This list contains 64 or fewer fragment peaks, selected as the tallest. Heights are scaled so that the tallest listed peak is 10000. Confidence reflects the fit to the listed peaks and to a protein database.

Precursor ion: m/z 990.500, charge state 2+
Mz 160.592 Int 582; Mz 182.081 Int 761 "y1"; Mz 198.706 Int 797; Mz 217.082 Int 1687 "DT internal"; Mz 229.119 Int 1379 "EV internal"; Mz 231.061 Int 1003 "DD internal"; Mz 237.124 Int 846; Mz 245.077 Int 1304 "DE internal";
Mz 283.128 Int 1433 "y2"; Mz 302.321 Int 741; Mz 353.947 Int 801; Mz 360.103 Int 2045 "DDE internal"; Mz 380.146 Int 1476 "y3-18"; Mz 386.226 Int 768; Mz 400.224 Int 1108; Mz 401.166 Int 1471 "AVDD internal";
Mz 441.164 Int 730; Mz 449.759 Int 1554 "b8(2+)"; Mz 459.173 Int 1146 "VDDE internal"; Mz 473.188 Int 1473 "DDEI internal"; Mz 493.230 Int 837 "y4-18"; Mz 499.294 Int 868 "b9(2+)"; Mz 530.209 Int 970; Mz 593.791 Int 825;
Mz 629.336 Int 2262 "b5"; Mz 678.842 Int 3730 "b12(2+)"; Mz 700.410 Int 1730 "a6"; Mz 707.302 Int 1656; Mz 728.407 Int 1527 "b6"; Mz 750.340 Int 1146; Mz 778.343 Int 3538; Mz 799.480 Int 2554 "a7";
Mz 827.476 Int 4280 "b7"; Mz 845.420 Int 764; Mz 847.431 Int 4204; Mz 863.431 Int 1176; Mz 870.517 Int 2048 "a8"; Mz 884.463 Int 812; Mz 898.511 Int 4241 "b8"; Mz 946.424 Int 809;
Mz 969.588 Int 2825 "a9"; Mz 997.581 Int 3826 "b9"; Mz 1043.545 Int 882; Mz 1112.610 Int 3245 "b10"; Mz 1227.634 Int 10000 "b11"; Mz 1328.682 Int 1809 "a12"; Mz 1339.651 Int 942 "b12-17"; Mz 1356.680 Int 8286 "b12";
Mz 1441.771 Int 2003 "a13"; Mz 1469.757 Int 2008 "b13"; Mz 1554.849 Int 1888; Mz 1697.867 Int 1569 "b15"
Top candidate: RKNTEVVAVDDEILDTY 99%
Modified residues: none; Chemical formula: C85H138N22O32; Source protein: Ig-like domain-containing protein (wrk-1, Q5WRR1); Position in protein: 51-67; Observed mass: 1978.985 Da; Order taken from the database: R1-E5, L14-D15

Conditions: The sample originates from Caenorhabditis elegans. Protease used: chymotrypsin.